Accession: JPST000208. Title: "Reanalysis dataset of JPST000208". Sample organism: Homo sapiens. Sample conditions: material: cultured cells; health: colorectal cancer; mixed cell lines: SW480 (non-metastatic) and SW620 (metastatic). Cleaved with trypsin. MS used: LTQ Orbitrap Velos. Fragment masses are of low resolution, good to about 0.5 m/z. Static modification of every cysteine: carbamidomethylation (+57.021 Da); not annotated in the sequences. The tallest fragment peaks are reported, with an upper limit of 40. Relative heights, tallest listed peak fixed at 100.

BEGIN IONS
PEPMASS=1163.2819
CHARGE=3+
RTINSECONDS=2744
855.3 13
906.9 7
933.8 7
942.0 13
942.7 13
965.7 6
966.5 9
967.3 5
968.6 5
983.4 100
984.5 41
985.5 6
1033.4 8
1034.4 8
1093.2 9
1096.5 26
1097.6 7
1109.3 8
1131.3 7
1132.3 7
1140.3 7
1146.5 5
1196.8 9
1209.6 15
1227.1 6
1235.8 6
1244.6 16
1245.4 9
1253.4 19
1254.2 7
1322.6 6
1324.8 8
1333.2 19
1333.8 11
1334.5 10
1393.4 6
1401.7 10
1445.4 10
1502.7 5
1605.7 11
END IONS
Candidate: VICILSHPIKNTNDANSCQIIIPQNQVNRK (0.90)
Modified residues: only the fixed ones
Monoisotopic mass: 3486.8188 Da
Mass error: +1.5 ppm
Matched intensity: 62%
Bond coverage: 9 of 29
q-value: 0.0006
From protein: Rab GDP dissociation inhibitor beta (GDI2, P50395)
Protein's organism: Homo sapiens
Measured neutral mass: 3486.824 Da
What each peak is: {"983.4": "y8", "984.5": "y8 isotope", "1096.5": "y9", "1253.4": "b22^2+", "1333.2": "y23^2+", "1244.6": "b22-NH3^2+ or b22-H2O^2+", "1209.6": "y10", "942.0": "y16^2+", "1605.7": "b14", "1445.4": "y25^2+", "1401.7": "y24^2+", "1196.8": "b21^2+", "1097.6": "y9 isotope", "906.9": "y15^2+", "1322.6": "y11"}